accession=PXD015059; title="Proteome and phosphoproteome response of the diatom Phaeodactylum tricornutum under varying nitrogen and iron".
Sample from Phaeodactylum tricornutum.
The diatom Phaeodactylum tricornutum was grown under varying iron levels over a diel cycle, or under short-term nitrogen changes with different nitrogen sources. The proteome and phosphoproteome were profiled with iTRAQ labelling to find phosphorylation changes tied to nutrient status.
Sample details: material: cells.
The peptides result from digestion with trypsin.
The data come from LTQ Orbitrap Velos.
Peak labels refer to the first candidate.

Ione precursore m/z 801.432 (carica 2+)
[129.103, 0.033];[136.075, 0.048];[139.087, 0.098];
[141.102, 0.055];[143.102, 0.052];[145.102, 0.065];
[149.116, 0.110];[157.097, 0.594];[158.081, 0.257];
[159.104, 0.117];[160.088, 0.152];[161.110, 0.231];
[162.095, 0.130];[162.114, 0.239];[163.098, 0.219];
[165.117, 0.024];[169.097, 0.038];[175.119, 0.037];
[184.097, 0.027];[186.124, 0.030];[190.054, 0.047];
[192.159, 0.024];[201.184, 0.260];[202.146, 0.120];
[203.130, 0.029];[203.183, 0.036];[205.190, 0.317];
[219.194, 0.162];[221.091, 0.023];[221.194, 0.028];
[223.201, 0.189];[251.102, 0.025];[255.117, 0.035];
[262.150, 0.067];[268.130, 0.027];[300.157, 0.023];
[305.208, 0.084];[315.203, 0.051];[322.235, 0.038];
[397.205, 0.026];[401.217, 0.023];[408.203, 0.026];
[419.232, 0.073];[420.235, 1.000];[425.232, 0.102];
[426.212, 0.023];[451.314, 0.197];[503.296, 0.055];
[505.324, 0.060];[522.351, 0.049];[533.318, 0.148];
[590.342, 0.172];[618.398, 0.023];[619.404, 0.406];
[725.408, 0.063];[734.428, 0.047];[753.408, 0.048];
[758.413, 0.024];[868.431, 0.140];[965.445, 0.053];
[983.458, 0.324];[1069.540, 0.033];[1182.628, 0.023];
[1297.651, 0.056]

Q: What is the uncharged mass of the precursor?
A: 1600.849 Da = 2 × (m/z − 1.00728).

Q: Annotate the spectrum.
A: {"136.075": "imm Y", "305.208": "whole tag", "420.235": "b1", "425.232": "y5++", "451.314": "y1", "505.324": "a2", "522.351": "y2", "533.318": "b2", "590.342": "b3", "619.404": "y3", "725.408": "a4", "734.428": "y4", "753.408": "b4", "868.431": "b5", "965.445": "b6-H2O", "983.458": "b6", "1069.540": "y7", "1182.628": "y8"}

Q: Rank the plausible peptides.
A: [+304.2054]-DIGYDDPAK[+304.2054]
ID confidence: 0.99
Runners-up: none found